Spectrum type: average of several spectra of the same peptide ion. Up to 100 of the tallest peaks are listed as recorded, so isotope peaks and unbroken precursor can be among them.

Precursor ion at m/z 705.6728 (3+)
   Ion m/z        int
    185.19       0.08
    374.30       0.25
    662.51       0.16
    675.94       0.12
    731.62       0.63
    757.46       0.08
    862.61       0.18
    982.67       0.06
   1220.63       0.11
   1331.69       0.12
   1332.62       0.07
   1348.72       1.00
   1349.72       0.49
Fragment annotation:
731.62: y12++
862.61: y7
1331.69: y11-NH3
1332.62: y11-NH3 iso1
1348.72: y11
1349.72: y11 iso1
Likeliest peptide: MVYPYLPEEMRNPNSFK
Chance of being right: 60%

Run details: The sample was sourced from Zea mays. MS/MS fragmentation: HCD. Fragment m/z values are accurate only to about 0.5.